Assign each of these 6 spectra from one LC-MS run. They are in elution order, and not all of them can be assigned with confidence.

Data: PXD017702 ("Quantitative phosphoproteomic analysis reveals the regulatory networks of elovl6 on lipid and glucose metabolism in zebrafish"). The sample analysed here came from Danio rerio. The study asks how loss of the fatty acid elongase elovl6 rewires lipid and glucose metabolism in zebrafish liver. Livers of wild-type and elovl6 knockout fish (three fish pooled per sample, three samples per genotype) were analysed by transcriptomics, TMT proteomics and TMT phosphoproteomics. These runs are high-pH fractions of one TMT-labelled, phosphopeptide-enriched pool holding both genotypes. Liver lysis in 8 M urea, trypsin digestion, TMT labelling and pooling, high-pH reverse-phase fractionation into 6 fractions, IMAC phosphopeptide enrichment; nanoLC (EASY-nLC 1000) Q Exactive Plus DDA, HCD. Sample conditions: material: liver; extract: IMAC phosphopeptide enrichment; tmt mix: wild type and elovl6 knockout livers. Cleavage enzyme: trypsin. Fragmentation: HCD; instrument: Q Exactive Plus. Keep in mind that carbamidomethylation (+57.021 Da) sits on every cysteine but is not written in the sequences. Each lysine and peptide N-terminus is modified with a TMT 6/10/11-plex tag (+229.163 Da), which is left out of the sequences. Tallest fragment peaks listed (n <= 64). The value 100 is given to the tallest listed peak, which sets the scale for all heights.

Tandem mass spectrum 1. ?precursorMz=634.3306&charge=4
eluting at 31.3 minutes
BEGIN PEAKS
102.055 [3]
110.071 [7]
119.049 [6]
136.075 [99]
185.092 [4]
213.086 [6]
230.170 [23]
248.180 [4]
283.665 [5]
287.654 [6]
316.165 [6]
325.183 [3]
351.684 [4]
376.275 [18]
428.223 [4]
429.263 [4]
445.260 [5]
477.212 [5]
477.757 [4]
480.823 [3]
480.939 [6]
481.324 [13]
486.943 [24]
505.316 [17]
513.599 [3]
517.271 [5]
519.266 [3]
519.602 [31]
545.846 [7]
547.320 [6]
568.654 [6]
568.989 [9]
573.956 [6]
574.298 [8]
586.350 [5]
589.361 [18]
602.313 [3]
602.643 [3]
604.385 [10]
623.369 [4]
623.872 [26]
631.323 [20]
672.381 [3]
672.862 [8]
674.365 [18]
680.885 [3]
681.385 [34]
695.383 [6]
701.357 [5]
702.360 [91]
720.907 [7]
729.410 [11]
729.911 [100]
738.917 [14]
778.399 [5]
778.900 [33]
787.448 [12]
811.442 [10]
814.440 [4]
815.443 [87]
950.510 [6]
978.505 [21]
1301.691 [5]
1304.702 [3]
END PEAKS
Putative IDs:
  TNEGALYPDS(ph)SEKVEK - highly likely, 90%
  TNEGALYPDSS(ph)EKVEK - less likely, 10%
Same sequence; the site is what is uncertain.
Theoretical neutral mass: 2533.2922 Da | Bond coverage: 13 of 15 | Source protein: ferroxidase (cp, Q7ZU12) | Protein's organism: Danio rerio | Residues whose order the peaks leave open: T1-N2, P8-D9
Ion assignments, taking the likeliest candidate: 376.28 -> y1; 505.32 -> y2; 604.39 -> y3; 481.32 -> y4²⁺; 545.85 -> y5²⁺; 589.36 -> y6²⁺; 672.86 -> y7²⁺; 778.90 -> y9²⁺; 519.60 -> y9³⁺; 573.96 -> y10³⁺; 445.26 -> b2; 574.30 -> b3; 631.32 -> b4; 702.36 -> b5; 815.44 -> b6; 978.51 -> b7; 623.87 -> y7-H3PO4²⁺; 681.39 -> y8-H3PO4²⁺; 729.91 -> y9-H3PO4²⁺; 811.44 -> y10-H3PO4²⁺; 674.37 -> a5; 787.45 -> a6; 950.51 -> a7; 185.09 -> int. PD-CO; 213.09 -> int. PD; 102.06 -> imm E; 136.08 -> imm Y; 230.17 -> whole tag

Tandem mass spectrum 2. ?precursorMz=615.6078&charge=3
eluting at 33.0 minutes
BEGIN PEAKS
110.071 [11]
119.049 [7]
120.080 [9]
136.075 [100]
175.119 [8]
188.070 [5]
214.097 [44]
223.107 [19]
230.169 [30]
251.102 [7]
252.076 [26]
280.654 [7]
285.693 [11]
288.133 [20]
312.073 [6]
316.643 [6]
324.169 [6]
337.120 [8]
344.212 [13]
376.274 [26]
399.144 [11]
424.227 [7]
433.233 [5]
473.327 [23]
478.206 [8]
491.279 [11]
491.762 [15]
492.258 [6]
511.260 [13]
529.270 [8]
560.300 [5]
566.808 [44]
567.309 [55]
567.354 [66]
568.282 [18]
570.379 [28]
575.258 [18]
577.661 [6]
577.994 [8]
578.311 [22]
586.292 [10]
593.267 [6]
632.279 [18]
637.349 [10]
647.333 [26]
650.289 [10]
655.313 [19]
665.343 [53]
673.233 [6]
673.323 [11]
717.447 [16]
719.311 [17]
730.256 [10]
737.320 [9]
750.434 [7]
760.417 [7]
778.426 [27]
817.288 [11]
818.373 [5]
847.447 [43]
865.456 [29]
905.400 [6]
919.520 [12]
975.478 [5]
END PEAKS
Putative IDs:
  NFSSLSYSGPSM(ox)S(ph)R - more likely than not, 70%
  NFSSLSYSGPS(ph)M(ox)SR - less likely, 30%
Same sequence; the site is what is uncertain.
Source protein: Keratin, type II cytoskeletal 8 (krt8, Q6NWF6) | Protein's organism: Danio rerio
Ion assignments, taking the likeliest candidate: 175.12 -> y1; 673.23 -> y5; 337.12 -> y5²⁺; 730.26 -> y6; 817.29 -> y7; 344.21 -> b1; 491.28 -> b2; 578.31 -> b3; 665.34 -> b4; 778.43 -> b5; 865.46 -> b6; 478.21 -> y4-H3PO4; 575.26 -> y5-H3PO4; 288.13 -> y5-H3PO4²⁺; 632.28 -> y6-H3PO4; 316.64 -> y6-H3PO4²⁺; 719.31 -> y7-H3PO4; 560.30 -> b3-H2O; 647.33 -> b4-H2O; 760.42 -> b5-H2O; 847.45 -> b6-H2O; 637.35 -> a4; 750.43 -> a5; 223.11 -> int. SY-CO; 251.10 -> int. SY; 120.08 -> imm F; 136.08 -> imm Y; 230.17 -> whole tag

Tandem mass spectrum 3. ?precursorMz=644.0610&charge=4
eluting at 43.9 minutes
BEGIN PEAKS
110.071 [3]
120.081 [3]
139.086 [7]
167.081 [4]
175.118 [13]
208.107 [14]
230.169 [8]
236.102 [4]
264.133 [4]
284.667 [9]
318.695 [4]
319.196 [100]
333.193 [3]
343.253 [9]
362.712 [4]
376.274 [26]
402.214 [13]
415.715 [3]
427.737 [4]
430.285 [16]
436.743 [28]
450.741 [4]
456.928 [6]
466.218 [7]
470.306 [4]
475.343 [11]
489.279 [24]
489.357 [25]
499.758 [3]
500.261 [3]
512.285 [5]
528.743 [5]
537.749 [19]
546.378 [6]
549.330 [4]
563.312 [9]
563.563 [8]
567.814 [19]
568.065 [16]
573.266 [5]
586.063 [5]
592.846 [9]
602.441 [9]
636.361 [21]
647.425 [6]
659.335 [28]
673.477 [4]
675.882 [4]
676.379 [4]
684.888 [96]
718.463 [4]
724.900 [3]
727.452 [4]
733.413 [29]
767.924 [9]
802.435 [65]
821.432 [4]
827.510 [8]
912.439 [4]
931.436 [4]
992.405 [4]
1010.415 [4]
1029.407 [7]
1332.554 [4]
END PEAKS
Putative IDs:
  ISCS(ph)PSS(ph)PPSSGGRPLFPVVR - highly likely, 90%
  ISCSPS(ph)S(ph)PPSSGGRPLFPVVR - less likely, 10%
Same sequence; the site is what is uncertain.
Theoretical neutral mass: 2572.2113 Da | Bond coverage: 10 of 20 | Source protein: Thyroid hormone receptor-associated protein 3b isoform X1 (thrap3b, A0AB32TCL0) | Protein's organism: Danio rerio | Residues whose order the peaks leave open: C3-S7, G12-R14, P15-F17, P18-V20
Ion assignments, taking the likeliest candidate: 175.12 -> y1; 470.31 -> y4; 827.51 -> y7; 549.33 -> y10²⁺; 592.85 -> y11²⁺; 636.36 -> y12²⁺; 684.89 -> y13²⁺; 456.93 -> y13³⁺; 733.41 -> y14²⁺; 489.28 -> y14³⁺; 343.25 -> b1; 430.29 -> b2; 675.88 -> y13-H2O²⁺; 676.38 -> y13-NH3²⁺; 724.90 -> y14-NH3²⁺; 767.92 -> y15-H3PO4²⁺; 659.34 -> b4-H3PO4; 1010.42 -> b7-H3PO4; 120.08 -> imm F; 230.17 -> whole tag

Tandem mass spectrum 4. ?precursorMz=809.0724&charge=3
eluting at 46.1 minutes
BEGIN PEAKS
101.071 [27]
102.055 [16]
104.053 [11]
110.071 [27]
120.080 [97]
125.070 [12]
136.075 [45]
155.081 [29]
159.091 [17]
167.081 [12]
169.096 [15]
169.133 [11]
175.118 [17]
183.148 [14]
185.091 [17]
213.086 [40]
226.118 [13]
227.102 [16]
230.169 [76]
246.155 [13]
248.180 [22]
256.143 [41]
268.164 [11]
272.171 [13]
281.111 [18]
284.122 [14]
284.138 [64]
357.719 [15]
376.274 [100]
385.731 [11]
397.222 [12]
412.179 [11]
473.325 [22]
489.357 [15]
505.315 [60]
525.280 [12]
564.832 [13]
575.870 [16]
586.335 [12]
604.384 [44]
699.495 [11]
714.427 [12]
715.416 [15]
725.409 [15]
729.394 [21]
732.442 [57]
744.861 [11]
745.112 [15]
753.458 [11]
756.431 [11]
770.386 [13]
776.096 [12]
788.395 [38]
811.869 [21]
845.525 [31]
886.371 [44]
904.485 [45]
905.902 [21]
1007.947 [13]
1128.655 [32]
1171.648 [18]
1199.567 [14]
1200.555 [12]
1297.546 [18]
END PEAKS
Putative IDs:
  SSS(ph)LSDPDAQPWIQVEK - about even, 50%
  SS(ph)SLSDPDAQPWIQVEK - less likely, 30%
  SSSLS(ph)DPDAQPWIQVEK - less likely, 15%
  S(ph)SSLSDPDAQPWIQVEK - less likely, 10%
Same sequence; the site is what is uncertain.
Source protein: La-related protein 1B isoform X1 (larp1b, A0AB32TBB5) | Protein's organism: Danio rerio
Ion assignments, taking the likeliest candidate: 376.27 -> y1; 505.32 -> y2; 604.38 -> y3; 732.44 -> y4; 845.53 -> y5; 1128.66 -> y7; 564.83 -> y7²⁺; 886.37 -> b6; 1297.55 -> b10; 714.43 -> y4-H2O; 715.42 -> y4-NH3; 357.72 -> y4-H2O²⁺; 586.34 -> b4-H3PO4; 788.40 -> b6-H3PO4; 1199.57 -> b10-H3PO4; 284.12 -> int. PDA; 397.22 -> int. PWI; 412.18 -> int. PDAQ; 525.28 -> int. QPWI; 101.07 -> imm Q; 102.06 -> imm E; 159.09 -> imm W; 230.17 -> whole tag

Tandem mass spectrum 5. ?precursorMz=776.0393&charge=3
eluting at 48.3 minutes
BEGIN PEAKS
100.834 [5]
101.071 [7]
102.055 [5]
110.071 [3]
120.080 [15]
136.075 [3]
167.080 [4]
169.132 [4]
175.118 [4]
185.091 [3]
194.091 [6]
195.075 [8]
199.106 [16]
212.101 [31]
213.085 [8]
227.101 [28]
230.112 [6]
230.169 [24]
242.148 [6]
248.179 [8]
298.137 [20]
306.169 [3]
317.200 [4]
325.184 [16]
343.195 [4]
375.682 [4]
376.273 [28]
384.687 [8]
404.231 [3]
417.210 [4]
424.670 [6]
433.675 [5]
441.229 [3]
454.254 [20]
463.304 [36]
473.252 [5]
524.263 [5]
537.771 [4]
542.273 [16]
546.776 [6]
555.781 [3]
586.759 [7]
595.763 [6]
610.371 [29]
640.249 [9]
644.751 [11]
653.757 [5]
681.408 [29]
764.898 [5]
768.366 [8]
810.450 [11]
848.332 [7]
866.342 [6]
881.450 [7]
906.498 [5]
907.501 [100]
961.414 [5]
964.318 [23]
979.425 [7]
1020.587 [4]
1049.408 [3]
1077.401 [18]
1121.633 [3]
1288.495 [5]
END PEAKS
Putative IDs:
  SSS(ph)S(ph)PELQTLPEAFSK - highly likely, 95%
Theoretical neutral mass: 2325.0948 Da | Bond coverage: 12 of 15 | Source protein: Tuberin (tsc2, A0A8M9PW15) | Protein's organism: Danio rerio | Residues whose order the peaks leave open: S3-E6
Ion assignments: 376.27 -> y1; 463.30 -> y2; 610.37 -> y3; 681.41 -> y4; 810.45 -> y5; 907.50 -> y6; 454.25 -> y6²⁺; 1020.59 -> y7; 1121.63 -> y8; 317.20 -> b1; 404.23 -> b2; 964.32 -> b6; 1077.40 -> b7; 473.25 -> b3-H3PO4; 640.25 -> b4-H3PO4; 866.34 -> b6-H3PO4; 979.43 -> b7-H3PO4; 1288.50 -> b9-H2O; 1049.41 -> a7; 199.11 -> int. PE-CO; 212.10 -> int. QT-H2O; 227.10 -> int. PE; 230.11 -> int. QT; 242.15 -> int. LQ; 298.14 -> int. PEA; 325.18 -> int. LQT-H2O; 343.20 -> int. LQT; 441.23 -> int. TLPE; 101.07 -> imm Q; 102.06 -> imm E; 120.08 -> imm F; 230.17 -> whole tag

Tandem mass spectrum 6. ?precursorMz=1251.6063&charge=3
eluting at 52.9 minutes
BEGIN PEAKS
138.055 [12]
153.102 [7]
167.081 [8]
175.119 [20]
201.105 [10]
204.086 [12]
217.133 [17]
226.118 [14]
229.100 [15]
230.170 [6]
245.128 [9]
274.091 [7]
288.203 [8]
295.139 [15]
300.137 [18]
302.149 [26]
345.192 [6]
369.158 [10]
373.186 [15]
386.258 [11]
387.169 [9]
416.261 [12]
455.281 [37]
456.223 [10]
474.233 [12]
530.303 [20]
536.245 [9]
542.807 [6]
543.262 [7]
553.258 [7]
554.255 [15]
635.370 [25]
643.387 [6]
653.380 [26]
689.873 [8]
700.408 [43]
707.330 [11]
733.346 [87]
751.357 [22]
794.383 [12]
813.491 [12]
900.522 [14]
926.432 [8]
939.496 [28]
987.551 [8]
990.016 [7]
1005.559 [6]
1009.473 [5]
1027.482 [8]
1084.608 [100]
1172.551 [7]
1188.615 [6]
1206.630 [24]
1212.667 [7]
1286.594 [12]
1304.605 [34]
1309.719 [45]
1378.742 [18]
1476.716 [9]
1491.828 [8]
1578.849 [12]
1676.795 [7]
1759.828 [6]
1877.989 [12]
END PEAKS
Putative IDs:
  GVS(ph)PTPPSASNPFGATPMASIS(ph)PQPSSLGLNQLR - almost certain, 99%
Theoretical neutral mass: 3751.7885 Da | Bond coverage: 18 of 33 | Residues whose order the peaks leave open: G1-V2, P4-T5, P6-N11, P12-A15, T16-I21
Ion assignments: 175.12 -> y1; 288.20 -> y2; 416.26 -> y3; 530.30 -> y4; 643.39 -> y5; 700.41 -> y6; 813.49 -> y7; 900.52 -> y8; 987.55 -> y9; 1084.61 -> y10; 542.81 -> y10²⁺; 1212.67 -> y11; 1309.72 -> y12; 1476.72 -> y13; 386.26 -> b2; 553.26 -> b3; 751.36 -> b5; 1304.61 -> b11; 1676.80 -> b15; 1378.74 -> y13-H3PO4; 689.87 -> y13-H3PO4²⁺; 1491.83 -> y14-H3PO4; 1578.85 -> y15-H3PO4; 1877.99 -> y18-H3PO4; 939.50 -> y18-H3PO4²⁺; 990.02 -> y19-H3PO4²⁺; 455.28 -> b3-H3PO4; 653.38 -> b5-H3PO4; 733.35 -> b5-H2O; 1005.56 -> b9-H3PO4; 1172.55 -> b10-H2O; 1206.63 -> b11-H3PO4; 1286.59 -> b11-H2O; 1759.83 -> b16-H2O; 201.11 -> int. PM-CO; 217.13 -> int. PF-CO; 226.12 -> int. PQ; 229.10 -> int. PM; 245.13 -> int. PF; 300.14 -> int. PMA; 302.15 -> int. PFG; 373.19 -> int. PFGA; 387.17 -> int. PMAS; 474.23 -> int. PFGAT; 554.26 -> int. PPSASN; 230.17 -> whole tag